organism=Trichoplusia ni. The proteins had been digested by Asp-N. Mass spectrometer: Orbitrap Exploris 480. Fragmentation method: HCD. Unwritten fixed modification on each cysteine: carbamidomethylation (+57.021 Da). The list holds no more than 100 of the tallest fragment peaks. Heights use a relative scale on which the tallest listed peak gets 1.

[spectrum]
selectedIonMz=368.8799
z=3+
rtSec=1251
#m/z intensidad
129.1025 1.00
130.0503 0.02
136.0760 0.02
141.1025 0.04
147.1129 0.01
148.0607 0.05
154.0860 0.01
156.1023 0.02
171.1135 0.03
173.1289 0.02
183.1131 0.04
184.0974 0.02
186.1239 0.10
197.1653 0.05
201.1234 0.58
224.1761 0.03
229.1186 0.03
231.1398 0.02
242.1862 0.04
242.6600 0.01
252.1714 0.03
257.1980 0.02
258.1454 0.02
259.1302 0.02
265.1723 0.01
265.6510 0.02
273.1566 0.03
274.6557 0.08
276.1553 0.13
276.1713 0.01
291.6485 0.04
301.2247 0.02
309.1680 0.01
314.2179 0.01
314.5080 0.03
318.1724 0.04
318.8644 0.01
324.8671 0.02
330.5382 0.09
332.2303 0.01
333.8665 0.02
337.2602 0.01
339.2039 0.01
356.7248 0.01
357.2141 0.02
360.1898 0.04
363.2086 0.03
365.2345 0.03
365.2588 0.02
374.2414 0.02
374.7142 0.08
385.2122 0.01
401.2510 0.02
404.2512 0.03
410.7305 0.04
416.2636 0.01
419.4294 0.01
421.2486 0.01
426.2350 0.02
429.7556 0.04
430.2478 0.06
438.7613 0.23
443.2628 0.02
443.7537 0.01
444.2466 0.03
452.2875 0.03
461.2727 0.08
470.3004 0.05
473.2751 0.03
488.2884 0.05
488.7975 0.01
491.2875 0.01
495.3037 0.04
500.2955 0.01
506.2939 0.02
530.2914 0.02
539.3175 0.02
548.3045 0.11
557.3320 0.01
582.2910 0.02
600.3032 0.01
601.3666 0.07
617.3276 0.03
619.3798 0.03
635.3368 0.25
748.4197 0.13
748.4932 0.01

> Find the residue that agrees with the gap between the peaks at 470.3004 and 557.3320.
A gap of 87.0316 fits serine (S), residue mass 87.0320.

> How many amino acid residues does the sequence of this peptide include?
Its length is 10 residues.

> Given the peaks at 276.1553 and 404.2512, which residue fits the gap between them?
Spacing 128.0959 -> lysine (K), residue mass 128.0950.

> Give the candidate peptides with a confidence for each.
DLKLSSGKKE
P(correct): 0.99

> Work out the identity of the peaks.
130.0503 y(1)-H2O | 148.0607 y(1) | 186.1239 int(GK) | 201.1234 a(2) | 229.1186 b(2) | 231.1398 y(4)^2 | 242.1862 int(LK) | 257.1980 int(KK) | 258.1454 y(2)-H2O | 259.1302 y(2)-NH3 | 265.6510 y(5)-H2O^2 | 273.1566 int(SGK) | 274.6557 y(5)^2 | 276.1553 y(2) | 309.1680 y(6)-H2O^2 | 314.2179 int(GKK) | 318.1724 y(6)^2 | 330.5382 y(9)^3 | 339.2039 b(3)-H2O | 357.2141 b(3) | 360.1898 int(SSGK) | 363.2086 parent-NH3^3 | 374.7142 y(7)^2 | 401.2510 int(SGKK) | 404.2512 y(3) | 429.7556 y(8)-H2O^2 | 430.2478 y(8)-NH3^2 | 438.7613 y(8)^2 | 443.2628 y(4)-H2O | 444.2466 y(4)-NH3 | 452.2875 b(4)-H2O | 461.2727 y(4) | 470.3004 b(4) | 495.3037 y(9)^2 | 530.2914 y(5)-H2O | 539.3175 b(5)-H2O | 548.3045 y(5) | 557.3320 b(5) | 617.3276 y(6)-H2O | 635.3368 y(6) | 748.4197 y(7)